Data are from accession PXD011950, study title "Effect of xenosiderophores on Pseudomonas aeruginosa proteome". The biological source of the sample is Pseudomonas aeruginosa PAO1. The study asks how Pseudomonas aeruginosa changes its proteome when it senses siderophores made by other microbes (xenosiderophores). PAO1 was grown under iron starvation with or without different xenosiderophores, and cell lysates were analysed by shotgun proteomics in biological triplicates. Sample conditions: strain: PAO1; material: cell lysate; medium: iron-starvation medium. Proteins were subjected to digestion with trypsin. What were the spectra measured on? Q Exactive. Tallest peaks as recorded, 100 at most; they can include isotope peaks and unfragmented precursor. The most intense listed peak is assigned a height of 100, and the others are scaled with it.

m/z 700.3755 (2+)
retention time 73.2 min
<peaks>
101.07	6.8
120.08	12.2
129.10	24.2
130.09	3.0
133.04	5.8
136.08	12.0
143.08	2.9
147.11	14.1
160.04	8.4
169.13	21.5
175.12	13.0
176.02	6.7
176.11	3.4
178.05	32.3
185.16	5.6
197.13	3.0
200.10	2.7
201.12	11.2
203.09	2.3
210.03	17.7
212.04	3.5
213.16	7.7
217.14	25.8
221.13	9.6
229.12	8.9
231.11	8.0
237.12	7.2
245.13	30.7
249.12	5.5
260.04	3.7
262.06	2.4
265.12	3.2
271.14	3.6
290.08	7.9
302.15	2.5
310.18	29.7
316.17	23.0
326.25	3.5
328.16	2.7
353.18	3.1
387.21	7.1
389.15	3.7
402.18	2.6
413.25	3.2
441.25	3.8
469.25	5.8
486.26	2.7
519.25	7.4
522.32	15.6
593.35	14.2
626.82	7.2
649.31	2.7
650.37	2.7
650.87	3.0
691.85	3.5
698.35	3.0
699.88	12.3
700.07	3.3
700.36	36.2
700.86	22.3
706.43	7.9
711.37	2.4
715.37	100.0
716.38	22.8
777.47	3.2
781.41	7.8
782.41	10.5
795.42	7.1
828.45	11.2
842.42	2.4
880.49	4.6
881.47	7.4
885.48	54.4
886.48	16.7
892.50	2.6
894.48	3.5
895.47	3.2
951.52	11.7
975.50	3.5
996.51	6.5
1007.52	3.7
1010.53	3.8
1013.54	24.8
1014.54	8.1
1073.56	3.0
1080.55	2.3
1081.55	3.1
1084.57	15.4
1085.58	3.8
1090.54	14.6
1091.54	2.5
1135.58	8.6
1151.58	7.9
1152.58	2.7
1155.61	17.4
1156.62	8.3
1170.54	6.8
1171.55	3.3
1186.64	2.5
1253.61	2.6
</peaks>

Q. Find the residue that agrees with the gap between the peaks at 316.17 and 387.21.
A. The step is 71.04; alanine (A) has residue mass 71.04 and matches it.

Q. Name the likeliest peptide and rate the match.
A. LMAAQGLPVSQER - 99%

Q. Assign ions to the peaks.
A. 175.12 (y1), 519.25 (y4), 715.37 (y6), 828.45 (y7), 885.48 (y8), 1013.54 (y9), 1084.57 (y10), 1155.61 (y11), 245.13 (b2), 316.17 (b3), 387.21 (b4), 782.41 (b8), 698.35 (y6-17), 996.51 (y9-17), 217.14 (a2), 691.85 (precursor-17^2+), 143.08 (internal-AA), 169.13 (internal-PV-28), 197.13 (internal-PV), 200.10 (internal-AQ), 203.09 (internal-MA), 271.14 (internal-AAQ), 328.16 (internal-AAQG), 402.18 (internal-MAAQ), 101.07 (imm(Q)), 716.38 (y6 M+1), 886.48 (y8 M+1), 1014.54 (y9 M+1), 1085.58 (y10 M+1), 1156.62 (y11 M+1)
Apparently also in the isolation window: FTAEGVKEIDYK (2+), giving 147.11 (y1), 249.12 (b2), 310.18 (y2), 795.42 (y6), 951.52 (y8), 1080.55 (y9), 1090.54 (b10), 1151.58 (y10), 1253.61 (b11)